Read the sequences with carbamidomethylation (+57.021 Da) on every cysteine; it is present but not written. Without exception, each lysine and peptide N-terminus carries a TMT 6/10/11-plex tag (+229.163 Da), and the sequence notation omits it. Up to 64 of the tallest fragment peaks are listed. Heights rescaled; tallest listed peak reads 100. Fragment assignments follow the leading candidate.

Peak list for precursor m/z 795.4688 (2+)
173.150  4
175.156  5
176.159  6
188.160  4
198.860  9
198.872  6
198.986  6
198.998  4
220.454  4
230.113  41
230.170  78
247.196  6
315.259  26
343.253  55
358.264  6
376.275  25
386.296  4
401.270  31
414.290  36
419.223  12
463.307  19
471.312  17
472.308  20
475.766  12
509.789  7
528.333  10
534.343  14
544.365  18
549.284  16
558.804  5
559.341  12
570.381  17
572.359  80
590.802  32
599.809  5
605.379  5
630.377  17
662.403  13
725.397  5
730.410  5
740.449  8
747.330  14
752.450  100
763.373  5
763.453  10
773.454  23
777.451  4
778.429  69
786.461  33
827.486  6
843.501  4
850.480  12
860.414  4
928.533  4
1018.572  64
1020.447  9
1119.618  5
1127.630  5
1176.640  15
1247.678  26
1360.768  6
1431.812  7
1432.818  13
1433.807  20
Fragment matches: 376.28 y1, 463.31 y2, 534.34 y3, 605.38 y4, 662.40 y5, 763.45 y6, 850.48 y7, 1018.57 y9, 509.79 y9 2+, 1119.62 y10, 1176.64 y11, 1247.68 y12, 343.25 b1, 414.29 b2, 471.31 b3, 572.36 b4, 740.45 b6, 827.49 b7, 928.53 b8, 1127.63 b11, 358.26 y1-H2O, 315.26 a1, 386.30 a2, 544.37 a4, 786.46 parent-H2O 2+, 230.11 int AGT, 230.17 whole tag
Sequence: IAGTPASTGAASK (99%)
Modifications: only the fixed ones
Elemental formula: C63[13C]8H122N16[15N]2O22
Calculated monoisotopic mass: 1588.9190 Da
Error: +2.5 ppm
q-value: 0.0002
Source protein: Bacterioferritin (DQK91_16975, A0A6P1ZEG7)
Residues: 155-167
Residues whose order the peaks leave open: P5-A6

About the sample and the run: The sample analysed here came from Oceanidesulfovibrio marinus. Experimental condition: run type: fraction series; strain: CS1; material: cells. The digestion used trypsin. Spectra were acquired by HCD fragmentation; the instrument was Q Exactive Plus.